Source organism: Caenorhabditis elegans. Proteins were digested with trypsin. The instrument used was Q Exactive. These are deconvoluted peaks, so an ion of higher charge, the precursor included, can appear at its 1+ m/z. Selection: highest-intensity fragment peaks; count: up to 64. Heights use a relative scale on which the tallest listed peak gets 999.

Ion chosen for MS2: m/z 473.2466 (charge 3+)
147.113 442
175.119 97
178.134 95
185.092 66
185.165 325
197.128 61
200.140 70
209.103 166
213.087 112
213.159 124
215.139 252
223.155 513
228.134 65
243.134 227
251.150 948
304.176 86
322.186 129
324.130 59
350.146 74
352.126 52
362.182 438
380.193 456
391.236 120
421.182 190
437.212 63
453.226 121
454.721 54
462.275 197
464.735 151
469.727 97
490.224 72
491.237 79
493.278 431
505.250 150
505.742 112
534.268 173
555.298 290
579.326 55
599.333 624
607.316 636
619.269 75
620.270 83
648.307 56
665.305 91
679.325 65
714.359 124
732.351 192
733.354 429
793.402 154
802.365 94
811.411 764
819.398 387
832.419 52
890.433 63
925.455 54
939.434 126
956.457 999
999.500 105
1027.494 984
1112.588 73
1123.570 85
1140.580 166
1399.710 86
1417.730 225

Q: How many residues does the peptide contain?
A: Residue count: 12.

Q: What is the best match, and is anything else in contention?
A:
1) HLEINPDHAIMK, probability 0.99

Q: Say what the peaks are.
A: 147.113 y1, 185.092 internal PD-CO, 200.140 internal IN-CO, 209.103 internal HA, 213.087 internal PD, 215.139 internal LE-CO, 223.155 a2, 228.134 internal IN, 243.134 internal LE, 251.150 b2, 322.186 internal HAI, 324.130 internal DHA, 350.146 internal PDH, 362.182 b3-H2O, 380.193 b3, 391.236 y3, 421.182 internal PDHA, 437.212 internal DHAI, 453.226 internal HAIM, 454.721 y8-NH3^2+, 462.275 y4, 469.727 b8-H2O^2+, 493.278 b4, 505.250 b9-H2O^2+, 505.742 b9-NH3^2+, 534.268 internal PDHAI, 579.326 a5, 599.333 y5, 607.316 b5, 665.305 internal PDHAIM, 714.359 y6, 793.402 y7-H2O, 802.365 b7-NH3, 811.411 y7, 819.398 b7, 925.455 y8, 939.434 b8-NH3, 956.457 b8, 999.500 a9, 1027.494 b9, 1112.588 a10, 1140.580 b10, 1417.730 parent

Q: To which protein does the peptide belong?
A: Heat shock protein 90 (hsp-90, Q18688), residues 603 to 614.

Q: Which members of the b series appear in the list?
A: b2, b3, b4, b5, b7, b8, b9 and b10.

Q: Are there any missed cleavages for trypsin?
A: Count: 0.